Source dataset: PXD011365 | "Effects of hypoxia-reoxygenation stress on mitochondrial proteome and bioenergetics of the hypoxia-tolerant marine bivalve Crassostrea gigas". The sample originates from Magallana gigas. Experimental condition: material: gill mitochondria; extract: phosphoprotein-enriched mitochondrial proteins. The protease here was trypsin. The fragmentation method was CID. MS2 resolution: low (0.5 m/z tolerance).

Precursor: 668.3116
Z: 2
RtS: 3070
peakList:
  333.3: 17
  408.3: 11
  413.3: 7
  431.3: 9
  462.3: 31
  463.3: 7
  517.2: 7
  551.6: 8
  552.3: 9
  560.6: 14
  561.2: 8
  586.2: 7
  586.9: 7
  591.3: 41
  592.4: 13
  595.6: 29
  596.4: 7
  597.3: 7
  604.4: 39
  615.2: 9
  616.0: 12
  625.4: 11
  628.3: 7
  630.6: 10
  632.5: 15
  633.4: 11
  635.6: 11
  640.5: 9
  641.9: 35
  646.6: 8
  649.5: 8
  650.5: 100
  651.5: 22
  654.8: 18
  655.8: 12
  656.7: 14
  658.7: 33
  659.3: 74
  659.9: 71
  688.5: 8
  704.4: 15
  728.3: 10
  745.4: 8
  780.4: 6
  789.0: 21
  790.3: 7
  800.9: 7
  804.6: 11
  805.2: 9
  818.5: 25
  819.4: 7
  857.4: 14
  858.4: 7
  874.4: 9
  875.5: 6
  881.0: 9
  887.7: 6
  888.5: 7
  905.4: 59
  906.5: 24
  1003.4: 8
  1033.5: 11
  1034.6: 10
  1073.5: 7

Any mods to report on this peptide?
No reportable modification.

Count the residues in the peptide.
It has 13 residues.

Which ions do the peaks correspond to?
mz,ion
333.3,y3 +TGR
462.3,y4 +E
591.3,y5 +E
704.4,y6 +L
818.5,y7 +N
905.4,y8 +S
1033.5,y9 +Q
604.4,y11²⁺ +SS
431.3,b5
745.4,b8 +SNL
874.4,b9 +E
1003.4,b10 +E
888.5,y8-NH3
413.3,b5-H2O
728.3,b8-NH3
857.4,b9-NH3
659.3,precursor-H2O²⁺
463.3,y4 iso1
592.4,y5 iso1
819.4,y7 iso1
858.4,b9-NH3 iso1
875.5,b9 iso1
906.5,y8 iso1

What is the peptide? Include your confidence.
GASSQSNLEETGR, confident

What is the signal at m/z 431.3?
mz=431.3; ion=b5; description=the first 5 residues (GASSQ), charge 1+